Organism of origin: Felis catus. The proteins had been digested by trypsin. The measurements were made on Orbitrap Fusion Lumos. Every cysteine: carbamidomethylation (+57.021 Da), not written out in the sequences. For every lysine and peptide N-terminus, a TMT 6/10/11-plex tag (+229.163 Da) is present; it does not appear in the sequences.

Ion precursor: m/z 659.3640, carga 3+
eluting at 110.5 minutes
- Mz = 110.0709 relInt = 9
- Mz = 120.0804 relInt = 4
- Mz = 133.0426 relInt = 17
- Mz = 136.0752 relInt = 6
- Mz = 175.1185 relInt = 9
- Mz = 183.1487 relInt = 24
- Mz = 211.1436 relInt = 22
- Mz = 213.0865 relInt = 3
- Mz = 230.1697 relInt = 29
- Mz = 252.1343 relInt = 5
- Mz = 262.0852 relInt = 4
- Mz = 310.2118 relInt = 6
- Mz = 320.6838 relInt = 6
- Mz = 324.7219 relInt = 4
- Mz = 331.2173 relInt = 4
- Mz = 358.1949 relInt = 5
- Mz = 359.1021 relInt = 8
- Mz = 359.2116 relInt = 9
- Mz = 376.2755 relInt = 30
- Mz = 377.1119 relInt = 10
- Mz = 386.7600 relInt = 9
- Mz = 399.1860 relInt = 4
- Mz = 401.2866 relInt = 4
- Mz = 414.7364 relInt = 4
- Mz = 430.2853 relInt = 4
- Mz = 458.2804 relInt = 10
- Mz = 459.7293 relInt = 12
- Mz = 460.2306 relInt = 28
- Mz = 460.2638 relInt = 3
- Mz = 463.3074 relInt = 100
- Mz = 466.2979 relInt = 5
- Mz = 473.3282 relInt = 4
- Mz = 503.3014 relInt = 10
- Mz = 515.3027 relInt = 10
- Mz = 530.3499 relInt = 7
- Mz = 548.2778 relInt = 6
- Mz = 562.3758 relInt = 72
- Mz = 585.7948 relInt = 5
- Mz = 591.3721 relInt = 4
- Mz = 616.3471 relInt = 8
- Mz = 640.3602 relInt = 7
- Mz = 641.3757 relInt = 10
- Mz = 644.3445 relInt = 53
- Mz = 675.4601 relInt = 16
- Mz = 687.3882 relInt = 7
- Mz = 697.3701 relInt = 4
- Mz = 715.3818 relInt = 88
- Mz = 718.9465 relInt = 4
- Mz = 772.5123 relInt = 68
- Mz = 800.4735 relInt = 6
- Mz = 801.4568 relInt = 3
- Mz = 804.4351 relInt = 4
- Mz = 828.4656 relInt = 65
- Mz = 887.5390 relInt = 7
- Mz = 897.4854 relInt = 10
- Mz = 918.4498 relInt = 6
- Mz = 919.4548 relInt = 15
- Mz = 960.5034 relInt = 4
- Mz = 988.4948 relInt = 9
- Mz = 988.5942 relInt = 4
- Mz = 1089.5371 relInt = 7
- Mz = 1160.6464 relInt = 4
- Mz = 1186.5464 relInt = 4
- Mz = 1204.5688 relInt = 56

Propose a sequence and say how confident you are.
1. EVGEALCTDPLVSK [0.99]

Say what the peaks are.
y1 +K 376.2755; y2 +S 463.3074; y3 +V 562.3758; y4 +L 675.4601; y5 +P 772.5123; y5++ 386.7600; y6 +D 887.5390; y7 +T 988.5942; b1 +E 359.2116; b2 +V 458.2804; b3 +G 515.3027; b4 +E 644.3445; b5 +A 715.3818; b6 +L 828.4656; b7 +C 988.4948; b8 +T 1089.5371; b9 +D 1204.5688; b5-H2O 697.3701; a1 331.2173; a2 430.2853; a4 616.3471; a5 687.3882; a6 800.4735; a7 960.5034; internal-PL-CO 183.1487; internal-PL 211.1436; internal-DP 213.0865; internal-CT 262.0852; internal-PLV 310.2118; internal-CTD-H2O 359.1021; internal-CTD 377.1119; imm. C(cam) 133.0426; cleaved tag 230.1697

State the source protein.
Succinate-semialdehyde dehydrogenase (ALDH5A1, A0ABI7ZDB1), residues 254 to 267.

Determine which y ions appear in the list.
y1, y2, y3, y4, y5, y6 and y7.

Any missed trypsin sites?
None were missed.

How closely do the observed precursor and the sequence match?
The expected m/z is 659.3640, making the error 0.0 ppm.